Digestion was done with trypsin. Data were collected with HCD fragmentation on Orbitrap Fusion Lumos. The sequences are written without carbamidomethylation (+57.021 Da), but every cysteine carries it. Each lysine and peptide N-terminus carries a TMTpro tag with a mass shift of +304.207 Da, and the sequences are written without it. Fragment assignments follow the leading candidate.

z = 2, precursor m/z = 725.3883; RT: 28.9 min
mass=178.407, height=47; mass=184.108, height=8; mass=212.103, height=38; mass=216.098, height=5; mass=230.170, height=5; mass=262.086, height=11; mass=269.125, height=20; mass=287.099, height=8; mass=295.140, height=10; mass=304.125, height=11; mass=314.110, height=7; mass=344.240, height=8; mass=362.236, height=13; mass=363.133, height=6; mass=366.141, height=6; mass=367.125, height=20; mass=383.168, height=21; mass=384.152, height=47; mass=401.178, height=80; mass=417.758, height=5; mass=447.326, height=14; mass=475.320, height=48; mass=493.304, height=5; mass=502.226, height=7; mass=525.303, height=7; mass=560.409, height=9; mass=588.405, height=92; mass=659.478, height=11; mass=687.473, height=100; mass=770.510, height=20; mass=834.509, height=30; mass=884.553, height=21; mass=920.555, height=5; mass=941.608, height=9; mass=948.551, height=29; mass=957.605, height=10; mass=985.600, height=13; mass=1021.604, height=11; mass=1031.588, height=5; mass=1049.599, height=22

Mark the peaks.
b4 = 687.473, b3 = 588.405, y4 = 401.178, b2 = 475.320, y4-NH3 = 384.152, internal PN = 212.103, b5 = 834.509, b6 = 948.551, b7 = 1049.599, y4-H2O = 383.168, b6-CH4SO = 884.553, b5-CH4SO = 770.510, internal PNG = 269.125, a2 = 447.326, b1 = 362.236, b7-CH4SO = 985.600, a4 = 659.478, internal M[Oxidation]N = 262.086, y3 = 304.125, a7 = 1021.604, a3 = 560.409, y3-NH3 = 287.099, internal PN-CO = 184.108, y5 = 502.226, internal M[Oxidation]NT = 363.133, a6 = 920.555, b7-H2O = 1031.588, internal NT = 216.098

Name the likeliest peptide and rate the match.
#1 GILVM[Oxidation]NTPNGN (confidence 99%)

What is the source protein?
D-3-phosphoglycerate dehydrogenase (PHGDH, O43175), residues 92 to 102.

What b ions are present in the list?
b1, b2, b3, b4, b5, b6 and b7.

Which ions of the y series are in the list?
y3, y4 and y5.

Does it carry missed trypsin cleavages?
Missed sites: 0.